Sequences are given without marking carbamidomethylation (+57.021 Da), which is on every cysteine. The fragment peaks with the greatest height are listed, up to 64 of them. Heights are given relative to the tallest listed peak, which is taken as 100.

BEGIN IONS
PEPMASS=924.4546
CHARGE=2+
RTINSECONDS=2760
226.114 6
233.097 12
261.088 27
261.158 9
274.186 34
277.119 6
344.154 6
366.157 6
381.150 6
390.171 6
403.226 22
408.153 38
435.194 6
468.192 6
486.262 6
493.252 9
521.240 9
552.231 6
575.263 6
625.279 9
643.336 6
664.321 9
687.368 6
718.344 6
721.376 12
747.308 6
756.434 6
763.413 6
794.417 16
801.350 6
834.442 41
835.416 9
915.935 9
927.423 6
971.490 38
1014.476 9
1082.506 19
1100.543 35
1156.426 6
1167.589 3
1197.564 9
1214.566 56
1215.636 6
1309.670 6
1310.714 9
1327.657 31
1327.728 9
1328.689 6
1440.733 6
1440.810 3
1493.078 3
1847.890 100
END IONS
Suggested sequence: MEFLLNEHSTKDEVR
Reliability: almost certain, 99%
Other candidates: -
Molecular formula: C79H126N22O27S
Monoisotopic mass: 1846.8883 Da
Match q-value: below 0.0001
Peak assignments: 1847.890 is precursor | 1214.566 is y(10) | 834.442 is y(7) | 971.490 is y(8) | 408.153 is b(3) | 1100.543 is y(9) | 274.186 is y(2) | 1327.657 is y(11) | 261.088 is b(2) | 403.226 is y(3) | 1082.506 is y(9)-H2O | 794.417 is y(13)++ | 233.097 is a(2) | 261.158 is int(FL) | 1014.476 is b(8) | 1197.564 is y(10)-NH3 | 521.240 is b(4) | 664.321 is y(11)++ | 915.935 is precursor-NH3++ | 1309.670 is y(11)-H2O | 277.119 is int(EF) | 381.150 is int(NEH) | 1440.733 is y(12)

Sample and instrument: The analysed material came from Oncorhynchus mykiss. The digestion used trypsin. MS instrument: TripleTOF 5600.